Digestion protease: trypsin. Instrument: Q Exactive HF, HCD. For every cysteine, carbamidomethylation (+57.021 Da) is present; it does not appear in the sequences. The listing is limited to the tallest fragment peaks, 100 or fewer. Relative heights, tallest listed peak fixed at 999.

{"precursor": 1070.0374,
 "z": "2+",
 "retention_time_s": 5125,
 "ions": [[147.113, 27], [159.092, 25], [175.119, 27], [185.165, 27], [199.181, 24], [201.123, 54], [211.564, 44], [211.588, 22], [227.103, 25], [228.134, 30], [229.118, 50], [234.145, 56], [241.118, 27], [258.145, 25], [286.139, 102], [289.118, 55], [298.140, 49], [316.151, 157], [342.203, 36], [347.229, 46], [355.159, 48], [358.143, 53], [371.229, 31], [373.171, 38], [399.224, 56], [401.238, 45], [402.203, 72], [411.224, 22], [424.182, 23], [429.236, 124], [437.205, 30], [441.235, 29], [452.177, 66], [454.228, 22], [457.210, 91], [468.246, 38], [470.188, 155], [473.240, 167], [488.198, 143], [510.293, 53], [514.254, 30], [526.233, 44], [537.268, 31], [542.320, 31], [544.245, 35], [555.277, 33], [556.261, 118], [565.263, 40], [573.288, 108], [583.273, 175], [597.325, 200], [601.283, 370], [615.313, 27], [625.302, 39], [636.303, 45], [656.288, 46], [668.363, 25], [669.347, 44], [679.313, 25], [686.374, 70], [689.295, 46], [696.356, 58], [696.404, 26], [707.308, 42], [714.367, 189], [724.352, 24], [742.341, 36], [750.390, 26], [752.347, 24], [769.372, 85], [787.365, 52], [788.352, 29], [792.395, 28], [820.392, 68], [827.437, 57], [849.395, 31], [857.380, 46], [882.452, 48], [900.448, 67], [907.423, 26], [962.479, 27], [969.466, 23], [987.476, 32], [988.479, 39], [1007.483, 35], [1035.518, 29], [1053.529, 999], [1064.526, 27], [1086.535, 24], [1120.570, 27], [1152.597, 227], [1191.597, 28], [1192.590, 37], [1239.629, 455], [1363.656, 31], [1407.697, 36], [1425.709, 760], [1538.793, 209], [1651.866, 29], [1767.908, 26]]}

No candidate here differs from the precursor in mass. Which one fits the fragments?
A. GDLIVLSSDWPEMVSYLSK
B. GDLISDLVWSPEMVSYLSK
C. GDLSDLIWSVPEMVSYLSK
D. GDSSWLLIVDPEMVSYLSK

C, which is GDLSDLIWSVPEMVSYLSK. Matched b and y ion counts: 12 for A, 15 for B, 19 for C and 9 for D.

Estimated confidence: confident
Fragment annotation:
y1	147.11
y2	234.15
y3	347.23
y4	510.29
y5	597.33
y7	827.44
y9	1053.53
y10	1152.60
y11	1239.63
y12	1425.71
y13	1538.79
y14	1651.87
b3	286.14
b4	373.17
b5	488.20
b6	601.28
b7	714.37
b8	900.45
b9	987.48
y9-H2O	1035.52
y12-H2O	1407.70
b4-H2O	355.16
b5-H2O	470.19
b6-H2O	583.27
b7-H2O	696.36
b9-H2O	969.47
a3	258.15
a6	573.29
a7	686.37
LS internal	201.12
PE internal	227.10
DL internal	229.12
DLS-H2O internal	298.14
DLS internal	316.15
DLI internal	342.20
PEM internal	358.14
LSDL internal	429.24
VPEM internal	457.21
PEMVS internal	544.25
PEMVSY internal	707.31
Imm-W	159.09
b9 13C	988.48